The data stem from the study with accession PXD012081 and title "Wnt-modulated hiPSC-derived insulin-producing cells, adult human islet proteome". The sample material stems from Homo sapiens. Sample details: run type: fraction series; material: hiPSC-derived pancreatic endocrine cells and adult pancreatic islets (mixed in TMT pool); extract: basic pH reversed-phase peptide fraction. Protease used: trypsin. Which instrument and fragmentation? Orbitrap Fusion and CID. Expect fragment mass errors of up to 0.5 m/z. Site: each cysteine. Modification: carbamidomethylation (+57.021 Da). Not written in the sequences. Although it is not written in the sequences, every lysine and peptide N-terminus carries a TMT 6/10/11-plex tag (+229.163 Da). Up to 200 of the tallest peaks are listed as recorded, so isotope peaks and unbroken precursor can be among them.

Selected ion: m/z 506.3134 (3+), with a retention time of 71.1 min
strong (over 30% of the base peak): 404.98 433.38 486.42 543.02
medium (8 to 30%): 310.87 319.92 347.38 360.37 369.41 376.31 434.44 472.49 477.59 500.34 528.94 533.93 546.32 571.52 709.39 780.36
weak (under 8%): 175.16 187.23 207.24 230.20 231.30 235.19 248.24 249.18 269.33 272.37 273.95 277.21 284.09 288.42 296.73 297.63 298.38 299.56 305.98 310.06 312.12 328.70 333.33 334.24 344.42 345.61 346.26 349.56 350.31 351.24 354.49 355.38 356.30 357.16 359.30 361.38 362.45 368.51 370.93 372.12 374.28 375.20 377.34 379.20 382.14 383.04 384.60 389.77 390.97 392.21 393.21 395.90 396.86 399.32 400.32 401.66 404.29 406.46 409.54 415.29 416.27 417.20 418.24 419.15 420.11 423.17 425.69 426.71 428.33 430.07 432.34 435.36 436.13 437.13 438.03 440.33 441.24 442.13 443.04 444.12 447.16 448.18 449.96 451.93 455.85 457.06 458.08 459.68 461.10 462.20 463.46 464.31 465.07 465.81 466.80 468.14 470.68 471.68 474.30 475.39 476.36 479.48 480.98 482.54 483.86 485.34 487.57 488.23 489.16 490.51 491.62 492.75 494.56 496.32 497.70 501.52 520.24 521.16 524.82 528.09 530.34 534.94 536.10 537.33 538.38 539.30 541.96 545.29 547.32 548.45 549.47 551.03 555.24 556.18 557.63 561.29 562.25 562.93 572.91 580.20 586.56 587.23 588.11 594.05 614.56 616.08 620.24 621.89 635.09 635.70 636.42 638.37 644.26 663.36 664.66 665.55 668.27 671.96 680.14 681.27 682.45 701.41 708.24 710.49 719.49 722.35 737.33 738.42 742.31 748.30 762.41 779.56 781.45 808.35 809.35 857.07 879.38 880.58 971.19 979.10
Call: VAHTVAYLGK, 99%
PTMs: only the fixed ones; Molecular formula: C65[13C]8H119N15[15N]2O17; Precursor error: +0.3 ppm; Intensity explained: 73%; Bond coverage: 7 of 9; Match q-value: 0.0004; Measured neutral mass: 1515.918 Da; Order not shown by the fragments: V1-H3
Matched peaks:
b4-H2O++: 310.87
b4++: 319.92
y4++: 355.38
b5-H2O++: 360.37
b5++: 369.41
y1+: 376.31
y1+ isotope: 377.34
b6++: 404.98
y2+: 433.38
y2+ isotope: 434.44
b7++: 486.42
p-H2O+++: 500.34
b8-H2O++: 533.93
b3+: 537.33
b3+ isotope: 538.38
b8++: 543.02
y3+: 546.32
y3+ isotope: 547.32
b9++: 571.52
y4+: 709.39
y4+ isotope: 710.49
y5+: 780.36
y5+ isotope: 781.45
b6+: 808.35
b6+ isotope: 809.35